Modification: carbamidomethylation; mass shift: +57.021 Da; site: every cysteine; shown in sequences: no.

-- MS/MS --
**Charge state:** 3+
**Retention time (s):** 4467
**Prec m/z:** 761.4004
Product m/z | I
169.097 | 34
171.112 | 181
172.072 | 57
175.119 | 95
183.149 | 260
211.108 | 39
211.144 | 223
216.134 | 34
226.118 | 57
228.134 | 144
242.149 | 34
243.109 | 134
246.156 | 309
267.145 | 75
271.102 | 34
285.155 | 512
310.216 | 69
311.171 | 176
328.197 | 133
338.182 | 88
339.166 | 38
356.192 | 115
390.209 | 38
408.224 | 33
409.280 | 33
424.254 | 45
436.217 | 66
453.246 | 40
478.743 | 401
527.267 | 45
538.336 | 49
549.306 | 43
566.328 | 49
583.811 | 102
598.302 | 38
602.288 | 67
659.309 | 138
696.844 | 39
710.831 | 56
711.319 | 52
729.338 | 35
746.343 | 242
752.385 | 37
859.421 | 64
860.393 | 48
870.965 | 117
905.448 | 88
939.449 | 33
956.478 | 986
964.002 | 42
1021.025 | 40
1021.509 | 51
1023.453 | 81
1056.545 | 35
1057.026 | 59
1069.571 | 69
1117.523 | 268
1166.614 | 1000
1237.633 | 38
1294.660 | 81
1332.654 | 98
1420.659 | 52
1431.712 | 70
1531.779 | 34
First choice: VAADGGAPIVVSKPDSPQAEAFR
Estimated confidence: 90%
Mods: none
Chemical formula: C100H160N28O33
Monoisotopic mass: 2281.1703 Da
Matched intensity: 14%
Bonds covered: 9 of 22
Taxon: Ruegeria pomeroyi
Observed mass: 2281.179 Da
Labelled peaks:
175.12  y1 +R
905.45  y8
1117.52  y10 +PD
1332.65  y12 +SK
1431.71  y13 +V
870.97  y16^2 +PIV
1021.03  y20^2
1056.55  y21^2 +A
171.11  b2 +VA
242.15  b3 +A
752.39  b9
339.17  b4-H2O

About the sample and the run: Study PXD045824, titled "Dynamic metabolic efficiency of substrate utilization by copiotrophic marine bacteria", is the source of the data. The study's record names Alteromonas macleodii and Ruegeria pomeroyi DSS-3. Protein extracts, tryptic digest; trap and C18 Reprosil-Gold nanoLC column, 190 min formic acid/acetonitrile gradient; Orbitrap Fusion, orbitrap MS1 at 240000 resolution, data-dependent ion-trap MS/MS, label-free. Sample details: strain: DSS-3; material: cells; medium: acetate. Peptides were generated by digestion with trypsin. These spectra were measured on Orbitrap Fusion.